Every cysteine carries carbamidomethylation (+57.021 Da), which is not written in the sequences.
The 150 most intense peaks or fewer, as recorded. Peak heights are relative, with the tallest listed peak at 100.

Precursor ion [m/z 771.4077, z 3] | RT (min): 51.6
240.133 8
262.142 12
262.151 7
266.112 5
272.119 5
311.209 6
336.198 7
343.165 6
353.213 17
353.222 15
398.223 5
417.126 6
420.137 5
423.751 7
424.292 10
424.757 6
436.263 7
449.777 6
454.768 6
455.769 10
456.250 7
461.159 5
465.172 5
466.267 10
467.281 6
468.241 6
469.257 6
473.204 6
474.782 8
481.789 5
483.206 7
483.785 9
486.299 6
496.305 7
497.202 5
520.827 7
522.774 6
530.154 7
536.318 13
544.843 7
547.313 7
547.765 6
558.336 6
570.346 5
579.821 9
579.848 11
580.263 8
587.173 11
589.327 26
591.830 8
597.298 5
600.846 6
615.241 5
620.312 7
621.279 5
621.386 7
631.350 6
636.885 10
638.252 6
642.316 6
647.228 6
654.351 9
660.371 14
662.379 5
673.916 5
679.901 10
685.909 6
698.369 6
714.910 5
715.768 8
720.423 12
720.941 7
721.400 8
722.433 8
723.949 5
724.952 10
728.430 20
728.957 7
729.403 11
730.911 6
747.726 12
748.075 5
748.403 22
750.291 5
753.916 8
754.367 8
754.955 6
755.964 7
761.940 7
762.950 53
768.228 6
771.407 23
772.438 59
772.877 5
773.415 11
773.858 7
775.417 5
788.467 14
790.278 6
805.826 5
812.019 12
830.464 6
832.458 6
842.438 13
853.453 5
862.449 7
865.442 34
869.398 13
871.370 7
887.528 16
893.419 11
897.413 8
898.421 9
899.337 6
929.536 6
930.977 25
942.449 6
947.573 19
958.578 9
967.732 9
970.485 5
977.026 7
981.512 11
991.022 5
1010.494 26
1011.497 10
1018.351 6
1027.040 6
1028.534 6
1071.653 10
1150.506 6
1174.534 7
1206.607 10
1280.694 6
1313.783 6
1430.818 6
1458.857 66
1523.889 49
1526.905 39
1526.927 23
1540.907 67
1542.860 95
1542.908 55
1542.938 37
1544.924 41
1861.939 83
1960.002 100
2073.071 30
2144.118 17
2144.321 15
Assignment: APAIVMDDADLELAVKAIVDSR
Conf.: 99%
Modifications: none; Elemental formula: C100H170N26O34S; Share of listed intensity explained: 20%; Bond coverage: 16 of 21; Precursor neutral mass: 2311.201 Da
Fragment ions:
m/z 240.133: b3
m/z 262.151: y2
m/z 353.222: b4
m/z 417.126: int(DDAD)
m/z 589.327: y5
m/z 600.846: y11++
m/z 660.371: y6
m/z 714.910: y13++
m/z 747.726: y21+++
m/z 771.407: precursor+++
m/z 788.467: y7
m/z 853.453: b17-H2O++
m/z 862.449: b17++
m/z 865.442: y16++
m/z 887.528: y8
m/z 930.977: y17++
m/z 958.578: y9
m/z 1028.534: y19-NH3++
m/z 1071.653: y10
m/z 1313.783: y12
m/z 1960.002: y18
m/z 2073.071: y19
m/z 2144.118: y20

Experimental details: Species listed for the study: Saccharomyces cerevisiae and Escherichia coli str. K-12 substr. W3110. Sample conditions: extract: newly synthesised protein eluate (amino acid-blocked streptavidin beads). The proteins had been digested by trypsin. Instrument for these spectra: Bruker Daltonics timsTOF series.